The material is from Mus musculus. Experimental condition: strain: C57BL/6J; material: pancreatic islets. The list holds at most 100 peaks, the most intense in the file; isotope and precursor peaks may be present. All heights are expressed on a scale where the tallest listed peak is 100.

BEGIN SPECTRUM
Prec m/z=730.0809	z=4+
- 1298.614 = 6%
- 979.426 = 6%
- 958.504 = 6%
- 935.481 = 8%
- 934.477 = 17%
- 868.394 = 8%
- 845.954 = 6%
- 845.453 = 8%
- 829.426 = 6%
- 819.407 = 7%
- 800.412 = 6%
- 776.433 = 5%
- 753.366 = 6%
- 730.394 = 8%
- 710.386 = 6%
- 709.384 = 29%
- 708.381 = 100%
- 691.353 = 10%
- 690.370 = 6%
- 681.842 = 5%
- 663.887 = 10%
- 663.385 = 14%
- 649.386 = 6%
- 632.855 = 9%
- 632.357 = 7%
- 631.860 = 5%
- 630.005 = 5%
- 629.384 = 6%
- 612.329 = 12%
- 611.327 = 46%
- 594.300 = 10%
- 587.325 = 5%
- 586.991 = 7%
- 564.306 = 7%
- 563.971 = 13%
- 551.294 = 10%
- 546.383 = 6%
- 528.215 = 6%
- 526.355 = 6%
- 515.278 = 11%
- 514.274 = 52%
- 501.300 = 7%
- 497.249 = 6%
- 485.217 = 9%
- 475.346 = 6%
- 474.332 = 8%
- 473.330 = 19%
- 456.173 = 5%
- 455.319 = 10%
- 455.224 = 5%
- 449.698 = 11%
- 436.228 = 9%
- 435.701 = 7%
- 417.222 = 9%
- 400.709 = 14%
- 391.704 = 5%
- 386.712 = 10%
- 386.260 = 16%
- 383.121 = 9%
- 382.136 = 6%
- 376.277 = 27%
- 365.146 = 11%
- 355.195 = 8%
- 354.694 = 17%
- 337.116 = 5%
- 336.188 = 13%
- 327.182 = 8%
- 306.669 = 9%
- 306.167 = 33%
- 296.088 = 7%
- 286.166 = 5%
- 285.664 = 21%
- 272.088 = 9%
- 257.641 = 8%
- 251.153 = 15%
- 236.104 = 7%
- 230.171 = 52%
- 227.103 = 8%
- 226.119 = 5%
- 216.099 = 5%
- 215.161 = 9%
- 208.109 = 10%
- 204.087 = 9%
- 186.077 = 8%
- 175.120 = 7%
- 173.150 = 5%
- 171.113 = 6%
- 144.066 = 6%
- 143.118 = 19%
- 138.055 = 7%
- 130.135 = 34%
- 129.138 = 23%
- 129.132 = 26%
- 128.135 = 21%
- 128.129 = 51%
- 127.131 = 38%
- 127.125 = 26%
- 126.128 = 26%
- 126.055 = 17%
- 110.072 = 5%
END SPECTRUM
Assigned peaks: 126.128 [tag reporter], 127.125 [tag reporter], 127.131 [tag reporter], 128.129 [tag reporter], 128.135 [tag reporter], 129.132 [tag reporter], 129.138 [tag reporter], 130.135 [tag reporter], 175.120 [y1], 227.103 [int PE], 230.171 [cleaved tag], 251.153 [b2^2], 257.641 [y5^2], 285.664 [b3-98^2], 286.166 [b3-98^2 M+1], 306.167 [y6^2], 306.669 [y6^2 M+1], 336.188 [b4-98^2], 354.694 [y7^2], 355.195 [y7^2 M+1], 400.709 [b5-98^2], 417.222 [y4], 436.228 [b6-98^2], 449.698 [b5^2], 455.319 [int PK[TMT6plex]], 485.217 [b6^2], 497.249 [y5-17], 501.300 [b2], 514.274 [y5], 515.278 [y5 M+1], 526.355 [int APK[TMT6plex]], 594.300 [y6-17], 611.327 [y6], 612.329 [y6 M+1], 663.385 [b8-98^2], 663.887 [b8-98^2 M+1], 691.353 [y7-17], 708.381 [y7], 709.384 [y7 M+1], 710.386 [y7 M+2], 776.433 [b10-98^2], 800.412 [b5-98], 819.407 [y8-18], 934.477 [y9], 935.481 [y9 M+1]
Top hit: [TMT6plex]-RDS[Phospho]TEAPK[TMT6plex]PES[Phospho]S[Phospho]PEPPPGQGR
Confidence in the match: probable, 95%
Modifications: a TMT 6/10/11-plex tag on the N-terminus, phosphorylation on S3, a TMT 6/10/11-plex tag on K8, phosphorylation on S11 and phosphorylation on S12; Molecular formula: C108[13C]8H190N31[15N]2O48P3; Theoretical neutral mass: 2916.2863 Da; Precursor mass error: +2.8 ppm; Matched intensity: 66%; Bond coverage: 9 of 20; Neutral mass: 2916.294 Da